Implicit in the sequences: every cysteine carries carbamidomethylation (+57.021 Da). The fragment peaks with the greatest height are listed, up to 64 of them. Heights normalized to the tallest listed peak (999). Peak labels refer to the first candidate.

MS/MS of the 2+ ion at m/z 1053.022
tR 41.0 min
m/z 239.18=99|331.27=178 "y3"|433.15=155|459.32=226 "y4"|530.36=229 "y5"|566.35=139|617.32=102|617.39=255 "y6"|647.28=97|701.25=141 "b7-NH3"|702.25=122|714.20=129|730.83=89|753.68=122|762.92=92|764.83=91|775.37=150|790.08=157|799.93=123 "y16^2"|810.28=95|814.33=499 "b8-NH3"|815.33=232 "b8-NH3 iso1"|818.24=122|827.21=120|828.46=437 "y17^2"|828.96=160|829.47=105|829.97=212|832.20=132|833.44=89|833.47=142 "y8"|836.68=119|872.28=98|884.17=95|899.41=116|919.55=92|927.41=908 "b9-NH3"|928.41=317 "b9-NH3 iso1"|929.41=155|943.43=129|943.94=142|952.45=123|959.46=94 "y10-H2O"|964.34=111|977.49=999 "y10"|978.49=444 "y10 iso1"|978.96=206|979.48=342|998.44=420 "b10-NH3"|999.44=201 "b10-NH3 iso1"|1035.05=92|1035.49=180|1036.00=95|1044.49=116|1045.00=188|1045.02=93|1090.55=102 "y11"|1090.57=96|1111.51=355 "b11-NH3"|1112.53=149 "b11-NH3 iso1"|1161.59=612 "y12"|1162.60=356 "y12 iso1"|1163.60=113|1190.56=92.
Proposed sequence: CSMAGPNLIAIGSSESAQKAL [99%]
PTMs: only the fixed ones
Formula: C87H149N25O31S2
Protein match: N(G),N(G)-dimethylarginine dimethylaminohydrolase 1 (DDAH1, O94760)
Position in protein: 178-198
Taxon: Homo sapiens
Order not shown by the fragments: C1-A4, P6-I9, G12-S13, S14-E15, K19-L21

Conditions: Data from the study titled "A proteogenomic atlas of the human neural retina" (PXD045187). The sample was obtained from Homo sapiens. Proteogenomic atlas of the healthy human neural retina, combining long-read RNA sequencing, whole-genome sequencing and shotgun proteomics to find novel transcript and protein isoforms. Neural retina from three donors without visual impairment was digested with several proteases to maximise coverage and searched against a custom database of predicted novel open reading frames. Sample details: material: neural retina; clinical group: healthy (no visual impairment). The protein sample was treated with chymotrypsin for digestion. For these measurements the instrument was timsTOF Pro 2. Fragment tolerance: 0.5 m/z.